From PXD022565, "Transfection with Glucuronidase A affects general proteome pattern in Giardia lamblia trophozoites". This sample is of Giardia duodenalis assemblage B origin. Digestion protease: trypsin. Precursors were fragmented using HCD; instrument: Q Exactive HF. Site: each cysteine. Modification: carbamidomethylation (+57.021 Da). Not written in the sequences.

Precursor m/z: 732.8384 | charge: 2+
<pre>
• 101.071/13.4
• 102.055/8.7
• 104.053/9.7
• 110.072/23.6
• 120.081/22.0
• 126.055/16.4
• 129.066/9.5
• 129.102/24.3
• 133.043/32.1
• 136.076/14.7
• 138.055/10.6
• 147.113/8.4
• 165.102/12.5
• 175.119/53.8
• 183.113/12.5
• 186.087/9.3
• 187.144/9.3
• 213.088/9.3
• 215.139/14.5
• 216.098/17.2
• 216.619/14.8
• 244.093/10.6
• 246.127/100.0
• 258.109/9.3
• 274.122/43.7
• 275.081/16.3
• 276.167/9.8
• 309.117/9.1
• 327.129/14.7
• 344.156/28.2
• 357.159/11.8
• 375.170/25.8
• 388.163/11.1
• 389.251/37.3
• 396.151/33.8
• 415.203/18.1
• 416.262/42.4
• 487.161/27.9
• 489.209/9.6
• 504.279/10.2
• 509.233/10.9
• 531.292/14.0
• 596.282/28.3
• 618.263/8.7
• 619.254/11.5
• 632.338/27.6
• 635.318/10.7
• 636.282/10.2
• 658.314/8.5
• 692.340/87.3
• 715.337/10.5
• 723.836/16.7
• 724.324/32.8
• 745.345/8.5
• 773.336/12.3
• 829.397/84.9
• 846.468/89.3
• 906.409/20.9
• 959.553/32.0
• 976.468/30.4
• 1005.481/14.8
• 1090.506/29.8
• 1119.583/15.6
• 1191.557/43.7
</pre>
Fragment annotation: 104.053: imm M, 110.072: imm H, 120.081: imm F, 133.043: a1, 175.119: y1, 187.144: int. LT-CO, 215.139: int. LT, 216.098: int. TN, 246.127: a2, 274.122: b2, 276.167: y2, 357.159: b3-H2O, 375.170: b3, 389.251: y3, 415.203: y7++, 489.209: b4, 504.279: y4, 596.282: y10++, 619.254: b5-NH3, 635.318: y5, 636.282: b5, 692.340: y6, 723.836: parent-H2O++, 724.324: parent-NH3++, 745.345: a6, 773.336: b6, 829.397: y7, 976.468: y8, 1090.506: y9, 1191.557: y10
Best hit: CLTNFHGMDITR
Conf.: very strong
PTMs: only the fixed ones
Monoisotopic mass: 1463.6650 Da
Error: -1.8 ppm
Share of listed intensity explained: 58%
Backbone bonds with an ion: 10 of 11
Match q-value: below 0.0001
Source protein: Small ribosomal subunit protein eS1 (QR46_3119, A0A132NS09)
Position in protein: 96-107
Species: Giardia duodenalis
Measured neutral mass: 1463.662 Da
Order taken from the database: C1-L2
Further peaks fit a co-eluting peptide: ETNCLITTDGLAR (2+, m/z 732.36): 416.262: y4, 531.292: y5, 632.338: y6, 846.468: y8, 959.553: y9, 1119.583: y10